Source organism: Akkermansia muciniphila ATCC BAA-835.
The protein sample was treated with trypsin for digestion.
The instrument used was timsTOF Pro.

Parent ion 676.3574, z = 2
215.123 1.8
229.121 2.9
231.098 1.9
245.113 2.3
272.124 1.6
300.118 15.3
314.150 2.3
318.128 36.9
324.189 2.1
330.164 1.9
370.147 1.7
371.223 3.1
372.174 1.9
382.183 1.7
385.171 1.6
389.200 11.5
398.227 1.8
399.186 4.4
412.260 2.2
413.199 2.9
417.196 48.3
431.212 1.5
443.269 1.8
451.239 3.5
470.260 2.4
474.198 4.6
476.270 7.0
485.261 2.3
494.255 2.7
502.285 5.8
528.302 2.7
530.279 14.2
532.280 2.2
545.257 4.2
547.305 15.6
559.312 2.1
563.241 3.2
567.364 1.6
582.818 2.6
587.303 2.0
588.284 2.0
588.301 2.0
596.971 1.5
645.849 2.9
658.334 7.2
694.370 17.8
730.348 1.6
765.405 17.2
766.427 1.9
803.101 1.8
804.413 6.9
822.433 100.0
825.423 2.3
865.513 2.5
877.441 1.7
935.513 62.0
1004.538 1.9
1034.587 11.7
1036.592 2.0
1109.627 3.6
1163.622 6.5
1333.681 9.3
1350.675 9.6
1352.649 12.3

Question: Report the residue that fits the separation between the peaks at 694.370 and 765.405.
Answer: The interval measures 71.035 and matches alanine (A), residue mass 71.037.

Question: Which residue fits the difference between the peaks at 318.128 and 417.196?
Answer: The distance between the peaks is 99.068, which fits the residue mass of valine (V), 99.068.

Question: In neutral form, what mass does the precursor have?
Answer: 1350.700 Da, found by subtracting 1.00728 from the m/z and multiplying the difference by 2.

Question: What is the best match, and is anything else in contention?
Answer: {"STEVIGAFASELK": "99%"}

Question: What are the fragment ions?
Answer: 476.270 -> y4+, 547.305 -> y5+, 694.370 -> y6+, 765.405 -> y7+, 822.433 -> y8+, 935.513 -> y9+, 1034.587 -> y10+, 1163.622 -> y11+, 318.128 -> b3+, 417.196 -> b4+, 530.279 -> b5+, 587.303 -> b6+, 658.334 -> b7+, 371.223 -> y3-H2O+, 804.413 -> y8-H2O+, 300.118 -> b3-H2O+, 399.186 -> b4-H2O+, 389.200 -> a4+, 502.285 -> a5+, 231.098 -> int. TE, 330.164 -> int. TEV

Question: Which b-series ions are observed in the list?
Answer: b3, b4, b5, b6 and b7.

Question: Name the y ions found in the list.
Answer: y4, y5, y6, y7, y8, y9, y10 and y11.